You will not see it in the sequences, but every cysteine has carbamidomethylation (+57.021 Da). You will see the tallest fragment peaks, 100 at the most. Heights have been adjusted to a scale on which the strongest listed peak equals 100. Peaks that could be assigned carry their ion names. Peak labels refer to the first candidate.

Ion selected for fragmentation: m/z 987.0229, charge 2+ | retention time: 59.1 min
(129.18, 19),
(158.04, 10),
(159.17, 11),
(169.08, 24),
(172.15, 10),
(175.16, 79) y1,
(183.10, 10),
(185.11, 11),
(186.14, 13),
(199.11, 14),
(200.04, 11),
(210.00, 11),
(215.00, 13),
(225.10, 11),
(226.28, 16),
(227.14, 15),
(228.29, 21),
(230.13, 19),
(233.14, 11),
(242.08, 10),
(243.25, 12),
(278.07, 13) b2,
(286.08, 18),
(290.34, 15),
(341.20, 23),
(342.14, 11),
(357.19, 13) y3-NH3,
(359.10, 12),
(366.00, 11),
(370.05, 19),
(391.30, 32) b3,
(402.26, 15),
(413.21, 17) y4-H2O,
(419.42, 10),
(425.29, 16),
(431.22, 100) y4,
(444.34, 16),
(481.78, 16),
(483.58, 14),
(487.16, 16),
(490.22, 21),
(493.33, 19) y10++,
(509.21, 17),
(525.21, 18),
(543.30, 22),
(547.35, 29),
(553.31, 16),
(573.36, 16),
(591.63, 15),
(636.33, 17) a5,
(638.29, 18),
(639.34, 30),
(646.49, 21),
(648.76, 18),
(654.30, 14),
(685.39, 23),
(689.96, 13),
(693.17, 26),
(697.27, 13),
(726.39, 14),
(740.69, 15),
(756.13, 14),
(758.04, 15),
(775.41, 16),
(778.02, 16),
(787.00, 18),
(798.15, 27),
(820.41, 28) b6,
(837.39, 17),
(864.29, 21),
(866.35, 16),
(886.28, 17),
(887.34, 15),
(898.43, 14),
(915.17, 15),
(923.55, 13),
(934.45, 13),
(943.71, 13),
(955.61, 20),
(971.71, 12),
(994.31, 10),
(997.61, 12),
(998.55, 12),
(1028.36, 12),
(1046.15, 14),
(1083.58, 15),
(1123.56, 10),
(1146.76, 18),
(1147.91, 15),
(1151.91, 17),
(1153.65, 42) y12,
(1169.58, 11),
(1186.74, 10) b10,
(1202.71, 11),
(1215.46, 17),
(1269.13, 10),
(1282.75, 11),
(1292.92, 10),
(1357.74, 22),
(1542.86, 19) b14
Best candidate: YNLLCRPAVVAVADGQAR (confident)
Error: -0.0 ppm | Matched intensity: 22% | From protein: Diaminopimelate decarboxylase (lysA, Q9X5M1) | Stretches of unproven order: Y1-N2, L4-R6, P7-A8, A11-D14, G15-A17

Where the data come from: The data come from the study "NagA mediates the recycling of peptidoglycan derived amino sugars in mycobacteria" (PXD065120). In terms of species, the sample is from Mycolicibacterium smegmatis. The sample: material: whole cells; medium: Middlebrook 7H9; time: mid-exponential phase (OD600 0.8); genotype: wild type. The sample was digested using trypsin. The peptides were measured on Orbitrap Fusion. Fragments were measured at unit resolution, so match them within 0.5 m/z.